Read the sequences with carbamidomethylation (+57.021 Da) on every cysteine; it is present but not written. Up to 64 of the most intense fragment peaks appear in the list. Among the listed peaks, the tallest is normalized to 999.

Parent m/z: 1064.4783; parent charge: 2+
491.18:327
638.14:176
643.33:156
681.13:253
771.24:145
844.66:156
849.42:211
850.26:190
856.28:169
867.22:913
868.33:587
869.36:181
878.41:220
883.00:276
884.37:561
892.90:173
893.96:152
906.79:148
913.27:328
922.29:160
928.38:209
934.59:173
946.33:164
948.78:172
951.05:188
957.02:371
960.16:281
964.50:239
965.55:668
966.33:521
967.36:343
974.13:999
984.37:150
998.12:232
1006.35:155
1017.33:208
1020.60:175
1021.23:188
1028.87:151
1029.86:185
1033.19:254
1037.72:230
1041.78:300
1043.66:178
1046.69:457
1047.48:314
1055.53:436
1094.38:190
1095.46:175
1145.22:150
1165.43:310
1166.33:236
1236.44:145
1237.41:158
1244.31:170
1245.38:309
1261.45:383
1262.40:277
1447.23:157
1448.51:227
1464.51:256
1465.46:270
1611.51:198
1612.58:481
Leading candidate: SSEGGVFNNAAQVWNHTFY, probability 99%
Chemical formula: C96H130N26O30
Theoretical neutral mass: 2126.9446 Da
Precursor error: -1.2 ppm
Matched intensity: 38%
Cleavages seen: 10 of 18
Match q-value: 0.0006
Source protein: Superoxide dismutase [Fe] (sodB, P0AGD5)
Taxon: Escherichia coli
Observed mass: 2126.942 Da
Stretches of unproven order: S1-E3, G5-V6, N15-Y19
Fragment annotation: 681.13: y5, 867.22: y6 +W, 966.33: y7 +V, 1094.38: y8 +Q, 1165.43: y9 +A, 1236.44: y10 +A, 1464.51: y12 +NN, 1611.51: y13 +F, 884.37: y15++ +GV, 913.27: y16++ +G, 1261.45: b13, 946.33: b10-NH3, 1017.33: b11-NH3, 1006.35: a11, 1055.53: precursor-H2O++, 868.33: y6 isotope, 967.36: y7 isotope, 1166.33: y9 isotope, 1262.40: b13 isotope, 1465.46: y12 isotope

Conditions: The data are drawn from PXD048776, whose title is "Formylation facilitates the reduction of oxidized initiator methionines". The sample comes from Escherichia coli. Experimental condition: method: C18 nanoLC, Orbitrap Fusion Lumos, positive mode, DDA CID. The protease here was trypsin. The spectra were recorded with CID fragmentation. Fragment masses are of low resolution, good to about 0.5 m/z.